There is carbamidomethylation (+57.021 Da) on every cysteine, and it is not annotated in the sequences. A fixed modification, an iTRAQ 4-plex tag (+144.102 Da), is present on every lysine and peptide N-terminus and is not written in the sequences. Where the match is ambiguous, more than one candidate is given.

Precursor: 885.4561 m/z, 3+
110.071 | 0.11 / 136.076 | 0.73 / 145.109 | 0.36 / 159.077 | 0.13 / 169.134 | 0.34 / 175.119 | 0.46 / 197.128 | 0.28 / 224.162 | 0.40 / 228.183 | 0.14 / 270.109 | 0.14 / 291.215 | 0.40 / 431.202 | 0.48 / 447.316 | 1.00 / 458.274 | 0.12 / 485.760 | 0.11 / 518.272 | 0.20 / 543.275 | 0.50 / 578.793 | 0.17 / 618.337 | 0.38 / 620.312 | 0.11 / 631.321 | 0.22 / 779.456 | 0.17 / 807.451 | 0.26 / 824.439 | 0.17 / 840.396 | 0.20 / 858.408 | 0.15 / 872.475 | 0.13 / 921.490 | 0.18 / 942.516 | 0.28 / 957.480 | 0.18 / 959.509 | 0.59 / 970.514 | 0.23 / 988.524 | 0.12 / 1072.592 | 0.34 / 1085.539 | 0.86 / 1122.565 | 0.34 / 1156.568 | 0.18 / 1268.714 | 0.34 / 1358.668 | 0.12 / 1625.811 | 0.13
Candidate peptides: {"RLETYYN[Deamidated]ATEPVISFYDKR": "99%"}
Chemical formula: C116[13C]6H184N28[15N]2O36
Precursor error: -6.3 ppm
Matched intensity: 67%
Bond coverage: 10 of 18
Source protein: Adenylate kinase isoenzyme 1 (Ak1, Q9R0Y5)
Residues whose order the peaks leave open: R1-Y5, T9-E10, P11-V12, F15-D17
Peak labels: 136.076 is imm. Y, 145.109 is tag ion, 169.134 is int. PV-CO, 175.119 is y1, 197.128 is int. PV, 224.162 is y2²⁺, 447.316 is y2, 485.760 is b6²⁺, 543.275 is b7²⁺, 578.793 is b8²⁺, 620.312 is b9-H2O²⁺, 779.456 is a5, 807.451 is b5, 872.475 is y5, 942.516 is a6, 959.509 is y6, 970.514 is b6, 1072.592 is y7, 1085.539 is b7, 1156.568 is b8, 1268.714 is y9

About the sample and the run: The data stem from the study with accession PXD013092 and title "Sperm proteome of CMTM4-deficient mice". Taxonomy: Mus musculus. Recorded for this sample: material: sperm; itraq mix: Cmtm4 knockout and wild type. Proteins were cut into peptides with trypsin. The instrument in this experiment was Q Exactive.